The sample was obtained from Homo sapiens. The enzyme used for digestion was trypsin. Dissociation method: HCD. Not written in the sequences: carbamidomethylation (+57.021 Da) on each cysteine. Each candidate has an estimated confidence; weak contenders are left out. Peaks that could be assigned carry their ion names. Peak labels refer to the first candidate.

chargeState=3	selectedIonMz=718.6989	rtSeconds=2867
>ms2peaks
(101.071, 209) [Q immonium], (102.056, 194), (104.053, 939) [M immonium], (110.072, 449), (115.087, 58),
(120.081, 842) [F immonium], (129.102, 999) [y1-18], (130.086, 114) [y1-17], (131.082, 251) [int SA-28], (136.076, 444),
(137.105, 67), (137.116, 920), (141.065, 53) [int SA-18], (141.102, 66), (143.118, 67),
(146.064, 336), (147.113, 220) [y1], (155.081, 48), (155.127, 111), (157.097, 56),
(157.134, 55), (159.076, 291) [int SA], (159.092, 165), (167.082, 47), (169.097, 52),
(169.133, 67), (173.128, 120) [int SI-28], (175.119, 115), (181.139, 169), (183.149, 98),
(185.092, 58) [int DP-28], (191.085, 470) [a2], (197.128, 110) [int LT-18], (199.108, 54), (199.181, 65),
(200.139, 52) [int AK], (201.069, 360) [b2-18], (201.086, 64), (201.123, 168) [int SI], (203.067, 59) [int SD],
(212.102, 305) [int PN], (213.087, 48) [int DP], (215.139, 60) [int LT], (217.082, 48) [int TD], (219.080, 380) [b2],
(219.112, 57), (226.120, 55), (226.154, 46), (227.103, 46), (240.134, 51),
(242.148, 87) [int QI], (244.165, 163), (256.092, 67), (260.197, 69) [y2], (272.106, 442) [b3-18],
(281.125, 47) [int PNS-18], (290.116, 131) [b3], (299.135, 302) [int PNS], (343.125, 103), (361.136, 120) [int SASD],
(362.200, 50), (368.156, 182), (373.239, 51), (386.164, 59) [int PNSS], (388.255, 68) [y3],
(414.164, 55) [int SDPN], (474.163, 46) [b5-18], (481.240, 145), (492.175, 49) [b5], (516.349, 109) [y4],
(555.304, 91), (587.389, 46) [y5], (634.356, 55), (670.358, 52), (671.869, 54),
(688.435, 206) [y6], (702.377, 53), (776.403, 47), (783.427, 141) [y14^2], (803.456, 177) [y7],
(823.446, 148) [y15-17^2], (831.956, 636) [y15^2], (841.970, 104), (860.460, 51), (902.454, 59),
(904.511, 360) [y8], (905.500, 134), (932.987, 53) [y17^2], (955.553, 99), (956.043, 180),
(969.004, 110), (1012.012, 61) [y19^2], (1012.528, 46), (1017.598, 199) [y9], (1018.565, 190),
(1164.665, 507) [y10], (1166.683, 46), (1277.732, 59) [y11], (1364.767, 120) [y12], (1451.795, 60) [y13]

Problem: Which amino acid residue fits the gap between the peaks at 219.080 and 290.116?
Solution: The gap equals 71.036 and corresponds to alanine (A), which has a residue mass of 71.037.

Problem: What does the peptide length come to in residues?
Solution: The peptide is 20 residues long.

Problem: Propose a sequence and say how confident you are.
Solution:
1) MSASDPNSSIFLTDTAKQIK - very strong